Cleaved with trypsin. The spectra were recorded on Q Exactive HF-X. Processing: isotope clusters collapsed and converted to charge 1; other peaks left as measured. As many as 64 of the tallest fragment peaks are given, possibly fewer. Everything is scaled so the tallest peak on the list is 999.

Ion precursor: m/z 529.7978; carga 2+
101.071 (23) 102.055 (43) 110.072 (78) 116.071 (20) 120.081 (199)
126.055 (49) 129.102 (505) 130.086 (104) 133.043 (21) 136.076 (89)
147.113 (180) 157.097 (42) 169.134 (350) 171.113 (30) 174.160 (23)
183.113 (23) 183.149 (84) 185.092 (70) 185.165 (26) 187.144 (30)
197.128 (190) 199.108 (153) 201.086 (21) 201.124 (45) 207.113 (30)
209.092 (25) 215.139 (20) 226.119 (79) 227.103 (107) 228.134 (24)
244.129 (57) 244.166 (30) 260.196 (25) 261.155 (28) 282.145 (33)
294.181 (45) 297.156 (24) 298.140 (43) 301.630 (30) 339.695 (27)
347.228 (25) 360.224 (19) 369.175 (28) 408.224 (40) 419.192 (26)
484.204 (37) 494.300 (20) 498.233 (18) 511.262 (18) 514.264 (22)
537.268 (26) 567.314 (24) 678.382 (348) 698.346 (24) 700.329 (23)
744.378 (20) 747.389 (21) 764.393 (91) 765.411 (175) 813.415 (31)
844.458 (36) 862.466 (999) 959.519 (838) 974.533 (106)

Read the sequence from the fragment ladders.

A neutral mass of 1057.581 Da follows from the precursor at m/z 529.7978 with charge 2+.

In the y series, reading runs from the C-terminus and begins at water plus a proton (19.018):
y1 147.113: +128.095 = K
y2 260.196: +113.083 = L/I
y3 347.228: +87.032 = S
y4 494.300: +147.072 = F
y6 678.382: +184.082 = possibly P + S
y7 765.411: +87.029 = S
y8 862.466: +97.055 = P
y9 959.519: +97.053 = P
Going from the last y ion to the whole peptide (MH+): 99.07 = V

b-ion ladder, read starting at the N-terminus, from a single proton (1.007):
b2 197.128: +196.121 = possibly P + V
b3 294.181: +97.053 = P

The steps fix VPPS<gap 184.082>FSLK, where a mass stands for residues that they leave open. Each L may be isoleucine.

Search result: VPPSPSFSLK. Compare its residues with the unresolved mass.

The gap of 184.082 is PS, calculated 184.085.
Calculated mass 1057.581 Da; observed 1057.581 Da.

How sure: 99%
Peak assignments:
* 862.466 = y8
* 959.519 = y9
* 129.102 = y1-H2O
* 169.134 = a2
* 678.382 = y6
* 120.081 = Imm-F
* 197.128 = b2
* 147.113 = y1
* 765.411 = y7
* 130.086 = y1-NH3
* 185.092 = internal PS
* 201.124 = internal SL
* 294.181 = b3
* 157.097 = internal PS-CO
* 844.458 = y8-H2O
* 282.145 = internal PPS
* 369.175 = internal PSPS
* 339.695 = y6++
* 419.192 = internal SPSF
* 347.228 = y3
* 260.196 = y2
* 183.113 = internal SL-H2O
* 494.300 = y4